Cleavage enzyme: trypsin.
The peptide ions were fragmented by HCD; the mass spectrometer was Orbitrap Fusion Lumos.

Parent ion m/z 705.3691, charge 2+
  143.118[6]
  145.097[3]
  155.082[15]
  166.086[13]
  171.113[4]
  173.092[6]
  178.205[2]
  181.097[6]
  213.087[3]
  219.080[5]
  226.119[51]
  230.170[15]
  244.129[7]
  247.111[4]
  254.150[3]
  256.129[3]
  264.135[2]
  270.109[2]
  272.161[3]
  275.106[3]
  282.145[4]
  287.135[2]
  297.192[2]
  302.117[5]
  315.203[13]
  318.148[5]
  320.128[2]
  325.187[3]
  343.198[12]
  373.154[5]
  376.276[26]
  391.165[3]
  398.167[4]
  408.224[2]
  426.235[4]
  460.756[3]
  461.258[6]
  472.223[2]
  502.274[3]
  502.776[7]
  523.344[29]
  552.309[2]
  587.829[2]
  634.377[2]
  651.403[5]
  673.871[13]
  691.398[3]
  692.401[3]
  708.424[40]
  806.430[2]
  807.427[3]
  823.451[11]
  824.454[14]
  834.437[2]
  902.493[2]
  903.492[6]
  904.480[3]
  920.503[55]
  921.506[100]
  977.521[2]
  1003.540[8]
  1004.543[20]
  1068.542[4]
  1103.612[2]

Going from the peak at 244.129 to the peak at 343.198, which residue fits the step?
The residue matching the gap of 99.069 is valine (V), residue mass 99.068.

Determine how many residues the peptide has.
The peptide is 11 residues long.

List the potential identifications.
ATAVM[Oxidation]PDGQFK[TMT6plex]
Est. probability: 99%

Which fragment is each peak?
{"143.12": "AV-CO internal", "145.10": "a_2", "155.08": "b_2-H2O", "171.11": "AV internal", "173.09": "b_2", "213.09": "PD internal", "226.12": "b_3-H2O", "230.17": "tag ion", "244.13": "b_3", "247.11": "VM[Oxidation] internal", "254.15": "TAV-H2O internal", "270.11": "PDG internal", "272.16": "TAV internal", "315.20": "a_4", "318.15": "AVM[Oxidation] internal", "325.19": "b_4-H2O", "343.20": "b_4", "376.28": "y_1", "398.17": "PDGQ internal", "426.24": "b_5-CH4SO", "460.76": "y_6++", "472.22": "b_5-H2O", "523.34": "y_2", "634.38": "y_3-NH3", "651.40": "y_3", "691.40": "y_4-NH3", "708.42": "y_4", "806.43": "y_5-NH3", "823.45": "y_5", "902.49": "y_6-H2O", "920.50": "y_6", "1003.54": "y_7-CH4SO"}

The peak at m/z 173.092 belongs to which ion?
m/z 173.092, ion b_2, the first 2 residues (AT), charge 1+.

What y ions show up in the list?
y1, y2, y3, y4, y5 and y6.